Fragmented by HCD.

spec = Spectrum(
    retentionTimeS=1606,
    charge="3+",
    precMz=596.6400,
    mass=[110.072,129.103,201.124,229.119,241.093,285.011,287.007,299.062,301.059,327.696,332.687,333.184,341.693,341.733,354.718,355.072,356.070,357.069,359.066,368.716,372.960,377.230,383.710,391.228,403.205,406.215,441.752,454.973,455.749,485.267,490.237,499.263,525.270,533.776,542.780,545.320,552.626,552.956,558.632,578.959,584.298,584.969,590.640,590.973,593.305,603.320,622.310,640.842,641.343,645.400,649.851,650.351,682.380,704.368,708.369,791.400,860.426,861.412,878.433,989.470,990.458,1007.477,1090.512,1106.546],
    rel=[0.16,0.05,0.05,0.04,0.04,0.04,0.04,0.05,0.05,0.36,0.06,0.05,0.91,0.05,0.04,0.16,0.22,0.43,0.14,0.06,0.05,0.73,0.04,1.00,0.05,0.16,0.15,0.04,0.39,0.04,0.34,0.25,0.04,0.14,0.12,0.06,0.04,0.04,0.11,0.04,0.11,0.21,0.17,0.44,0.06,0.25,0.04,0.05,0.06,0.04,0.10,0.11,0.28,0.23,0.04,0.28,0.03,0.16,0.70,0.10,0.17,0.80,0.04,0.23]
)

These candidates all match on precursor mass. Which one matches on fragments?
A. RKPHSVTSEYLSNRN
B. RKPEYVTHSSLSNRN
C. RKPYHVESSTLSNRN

C = RKPYHVESSTLSNRN.

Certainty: 90%
Ion assignments:
ion	m/z
immonium H	110.072
internal-LS	201.124
internal-VE	229.119
b5-18(2+)	332.687
b5-17(2+)	333.184
b5(2+)	341.693
b6(2+)	391.228
y3	403.205
b7(2+)	455.749
y4	490.237
b8(2+)	499.263
b9-18(2+)	533.776
b9(2+)	542.780
b4	545.320
b10-18(2+)	584.298
p-18(3+)	590.640
p-17(3+)	590.973
b10(2+)	593.305
y5	603.320
y11(2+)	622.310
b11-18(2+)	640.842
b11-18(2+) isotope	641.343
b11(2+)	649.851
b11(2+) isotope	650.351
b5	682.380
y6	704.368
y7	791.400
y8-18	860.426
y8-17	861.412
y8	878.433
y9-18	989.470
y9-17	990.458
y9	1007.477
y10	1106.546